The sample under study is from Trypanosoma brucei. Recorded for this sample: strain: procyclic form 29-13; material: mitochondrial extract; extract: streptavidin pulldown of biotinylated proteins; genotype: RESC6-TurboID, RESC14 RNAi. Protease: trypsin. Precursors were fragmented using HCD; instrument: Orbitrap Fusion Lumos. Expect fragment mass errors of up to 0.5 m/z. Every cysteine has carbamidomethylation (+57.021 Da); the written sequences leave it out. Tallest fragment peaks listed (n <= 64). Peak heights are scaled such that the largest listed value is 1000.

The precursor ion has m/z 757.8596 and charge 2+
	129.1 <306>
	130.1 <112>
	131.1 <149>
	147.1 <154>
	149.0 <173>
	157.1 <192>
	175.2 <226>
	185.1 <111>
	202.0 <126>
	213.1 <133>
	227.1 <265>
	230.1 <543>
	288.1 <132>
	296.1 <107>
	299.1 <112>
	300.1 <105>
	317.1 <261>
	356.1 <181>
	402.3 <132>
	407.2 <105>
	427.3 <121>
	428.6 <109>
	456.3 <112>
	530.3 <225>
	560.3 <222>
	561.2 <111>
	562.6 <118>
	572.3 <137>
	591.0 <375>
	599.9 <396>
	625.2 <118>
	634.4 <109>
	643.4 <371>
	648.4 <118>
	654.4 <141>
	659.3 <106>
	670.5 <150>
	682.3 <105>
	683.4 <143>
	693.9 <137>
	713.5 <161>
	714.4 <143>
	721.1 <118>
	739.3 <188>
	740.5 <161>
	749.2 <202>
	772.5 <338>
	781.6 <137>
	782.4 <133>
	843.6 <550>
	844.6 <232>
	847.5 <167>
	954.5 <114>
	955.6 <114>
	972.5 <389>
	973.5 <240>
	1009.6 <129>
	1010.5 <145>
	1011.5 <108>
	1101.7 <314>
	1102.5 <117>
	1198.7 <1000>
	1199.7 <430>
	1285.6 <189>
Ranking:
- NDSPEEAELQNIR 99%
Mods: none
Precursor error: +2.5 ppm
Explained intensity: 55%
Bond coverage: 11 of 12
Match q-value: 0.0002
Precursor neutral mass: 1513.705 Da
Order taken from the database: N1-D2
Fragment assignments: 157.1: y1-H2O, 175.2: y1, 202.0: a2, 213.1: b2-NH3, 230.1: b2, 288.1: y2, 299.1: b3-H2O, 317.1: b3, 402.3: y3, 530.3: y4, 591.0: y10-H2O^2, 599.9: y10^2, 643.4: y5, 772.5: y6, 843.6: y7, 844.6: y7 13C, 954.5: y8-H2O, 972.5: y8, 973.5: y8 13C, 1101.7: y9, 1102.5: y9 13C, 1198.7: y10, 1199.7: y10 13C, 1285.6: y11